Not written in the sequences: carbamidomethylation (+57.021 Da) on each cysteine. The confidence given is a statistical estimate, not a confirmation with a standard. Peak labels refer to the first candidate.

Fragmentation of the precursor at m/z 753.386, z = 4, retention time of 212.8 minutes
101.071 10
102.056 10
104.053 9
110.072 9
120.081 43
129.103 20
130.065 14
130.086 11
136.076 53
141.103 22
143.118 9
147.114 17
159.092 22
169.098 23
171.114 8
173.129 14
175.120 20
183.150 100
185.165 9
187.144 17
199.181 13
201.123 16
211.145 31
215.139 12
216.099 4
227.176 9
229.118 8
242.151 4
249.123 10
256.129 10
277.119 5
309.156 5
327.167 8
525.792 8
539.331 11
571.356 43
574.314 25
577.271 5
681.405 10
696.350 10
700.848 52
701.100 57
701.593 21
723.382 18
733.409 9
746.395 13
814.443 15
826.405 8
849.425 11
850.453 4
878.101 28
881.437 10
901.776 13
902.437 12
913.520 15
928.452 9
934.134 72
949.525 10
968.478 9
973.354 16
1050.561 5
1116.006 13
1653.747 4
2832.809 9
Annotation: y1 +R 175.12 | y5 571.36 | y7 +QD 814.44 | y8 +V 913.52 | y9 +H 1050.56 | y9 2+ 525.79 | y10 2+ +P 574.31 | y23 3+ 878.10 | y24 3+ +A 901.78 | y25 3+ +P 934.13 | b2 +PL 211.15 | b13-NH3 2+ 700.85 | a2 183.15 | internal PA-CO 141.10 | internal PA 169.10 | internal LS-CO 173.13 | internal LS 201.12 | internal DL 229.12 | internal PAS 256.13 | internal PASA 327.17 | internal PHVQD 577.27 | imm. Q 101.07 | imm. E 102.06 | imm. M 104.05 | imm. H 110.07 | imm. F 120.08 | imm. Y 136.08
Top hit: PLPASAYIEDGRFDLSMPHVQDPSLVR 90%
PTMs: none | Formula: C134H208N36O41S | Intensity explained: 60% | From protein: Receptor-type tyrosine-protein phosphatase F (PTPRF, P10586) | Organism: Homo sapiens | Neutral mass: 3009.515 Da

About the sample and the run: The sample material stems from Homo sapiens. Sample details: material: cell line; strain: IGROV1CP. Cleavage enzyme: trypsin. Frag. method: HCD.